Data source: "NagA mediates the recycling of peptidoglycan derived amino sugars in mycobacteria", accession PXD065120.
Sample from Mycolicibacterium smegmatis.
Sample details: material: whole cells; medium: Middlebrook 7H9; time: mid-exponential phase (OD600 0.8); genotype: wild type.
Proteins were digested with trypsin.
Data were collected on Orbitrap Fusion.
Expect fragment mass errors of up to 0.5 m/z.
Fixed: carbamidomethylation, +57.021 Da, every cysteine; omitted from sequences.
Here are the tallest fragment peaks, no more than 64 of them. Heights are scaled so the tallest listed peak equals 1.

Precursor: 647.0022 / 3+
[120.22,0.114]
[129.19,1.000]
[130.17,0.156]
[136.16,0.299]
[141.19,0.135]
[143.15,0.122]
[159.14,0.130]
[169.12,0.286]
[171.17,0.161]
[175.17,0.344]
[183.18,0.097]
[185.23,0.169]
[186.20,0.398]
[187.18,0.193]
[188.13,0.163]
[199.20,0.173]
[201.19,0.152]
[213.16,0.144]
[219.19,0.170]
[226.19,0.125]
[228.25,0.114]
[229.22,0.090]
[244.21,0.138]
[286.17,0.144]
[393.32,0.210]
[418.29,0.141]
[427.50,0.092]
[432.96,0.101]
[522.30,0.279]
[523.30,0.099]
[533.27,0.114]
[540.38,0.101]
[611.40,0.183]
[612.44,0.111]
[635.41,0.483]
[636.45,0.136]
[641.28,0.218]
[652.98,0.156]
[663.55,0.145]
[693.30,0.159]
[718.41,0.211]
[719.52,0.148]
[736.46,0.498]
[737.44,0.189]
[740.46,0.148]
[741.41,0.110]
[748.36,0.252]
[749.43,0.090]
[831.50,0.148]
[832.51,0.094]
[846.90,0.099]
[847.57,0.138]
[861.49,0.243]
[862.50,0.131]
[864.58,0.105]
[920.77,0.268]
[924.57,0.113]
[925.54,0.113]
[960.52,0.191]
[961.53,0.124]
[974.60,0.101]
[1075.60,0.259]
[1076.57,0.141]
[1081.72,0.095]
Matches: {"VFGREELEDKTLEFAR": 0.99}
Molecular formula: C86H135N23O28
Precursor mass error: +0.0 ppm
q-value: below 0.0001
Observed mass: 1937.985 Da
Residues whose order the peaks leave open: G3-R4, F14-A15
What each peak is:
175.17,y1 +R
393.32,y3 +FA
522.30,y4 +E
635.41,y5 +L
736.46,y6 +T
864.58,y7 +K
432.96,y7²⁺
611.40,y10²⁺ +LED
740.46,y12²⁺ +EE
846.90,y14²⁺ +GR
920.77,y15²⁺ +F
718.41,b6
831.50,b7 +L
960.52,b8 +E
1075.60,b9 +D
652.98,b11²⁺ +KT
286.17,b3-H2O
219.19,a2
641.28,prec-H2O³⁺
120.22,imm. F
523.30,y4 M+1
636.45,y5 M+1
737.44,y6 M+1
832.51,b7 M+1
961.53,b8 M+1
1076.57,b9 M+1